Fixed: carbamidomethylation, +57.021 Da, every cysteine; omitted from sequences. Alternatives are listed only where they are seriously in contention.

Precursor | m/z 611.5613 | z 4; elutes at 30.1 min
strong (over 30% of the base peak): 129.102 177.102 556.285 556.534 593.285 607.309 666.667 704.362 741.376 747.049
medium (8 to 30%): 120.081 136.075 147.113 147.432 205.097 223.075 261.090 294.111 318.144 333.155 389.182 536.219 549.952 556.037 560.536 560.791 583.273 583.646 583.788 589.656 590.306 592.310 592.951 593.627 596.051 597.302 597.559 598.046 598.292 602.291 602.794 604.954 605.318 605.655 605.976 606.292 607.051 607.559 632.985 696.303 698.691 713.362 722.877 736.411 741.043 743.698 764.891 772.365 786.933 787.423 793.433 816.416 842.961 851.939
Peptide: GFQLTEHLRLHTGEKPYECK
Confidence: strong
Mods: only the fixed ones; Monoisotopic mass: 2442.2114 Da; Explained intensity: 40%; Bonds covered: 7 of 19; Order not shown by the fragments: E6-K15, P16-C19
Labelled peaks:
120.081: imm F
129.102: y1-H2O
136.075: imm Y
147.113: y1
177.102: a2
205.097: b2
333.155: b3
560.536: y18++++
560.791: y18++++ iso1
597.302: y19++++
607.309: p-NH3++++
607.559: p-NH3++++ iso1
632.985: y15+++
666.667: y16+++
696.303: y5
704.362: y17+++
747.049: y18+++

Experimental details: Experimental condition: run type: standard. Fragmentation was done with HCD. Material: synthetic peptides.